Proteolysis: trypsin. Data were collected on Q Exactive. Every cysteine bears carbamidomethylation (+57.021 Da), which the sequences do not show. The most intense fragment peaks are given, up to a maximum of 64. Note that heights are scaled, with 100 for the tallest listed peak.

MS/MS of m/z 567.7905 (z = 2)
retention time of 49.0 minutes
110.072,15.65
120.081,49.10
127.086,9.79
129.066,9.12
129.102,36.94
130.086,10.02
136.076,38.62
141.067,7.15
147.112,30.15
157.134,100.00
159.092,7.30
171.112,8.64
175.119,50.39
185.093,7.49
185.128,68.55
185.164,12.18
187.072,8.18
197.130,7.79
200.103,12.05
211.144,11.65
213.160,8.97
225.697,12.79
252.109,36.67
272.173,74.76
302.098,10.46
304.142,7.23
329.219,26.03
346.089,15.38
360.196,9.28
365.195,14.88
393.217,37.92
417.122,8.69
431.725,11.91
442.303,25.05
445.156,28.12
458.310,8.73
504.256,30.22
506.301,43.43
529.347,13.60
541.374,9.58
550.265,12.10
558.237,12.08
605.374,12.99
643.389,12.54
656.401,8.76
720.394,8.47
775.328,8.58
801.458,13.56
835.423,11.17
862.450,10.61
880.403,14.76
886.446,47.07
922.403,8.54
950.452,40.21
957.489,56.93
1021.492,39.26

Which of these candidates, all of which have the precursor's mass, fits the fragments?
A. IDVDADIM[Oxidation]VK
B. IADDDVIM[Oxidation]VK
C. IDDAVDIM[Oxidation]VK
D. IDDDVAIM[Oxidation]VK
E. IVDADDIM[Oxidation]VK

Option B: IADDDVIM[Oxidation]VK. Ion matches (b and y): 4 for A, 9 for B, 5 for C, 5 for D and 6 for E.

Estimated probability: 99%
Annotation: 129.102 is y1-H2O | 130.086 is y1-NH3 | 147.112 is y1 | 157.134 is a2 | 185.128 is b2 | 302.098 is internal-ADD | 329.219 is y3-CH4SO | 346.089 is internal-DDD | 360.196 is internal-VIM[Oxidation] | 393.217 is y3 | 417.122 is internal-ADDD | 442.303 is y4-CH4SO | 445.156 is internal-DDDV | 506.301 is y4 | 541.374 is y5-CH4SO | 605.374 is y5 | 656.401 is y6-CH4SO | 720.394 is y6 | 835.423 is y7 | 950.452 is y8 | 957.489 is y9-CH4SO | 1021.492 is y9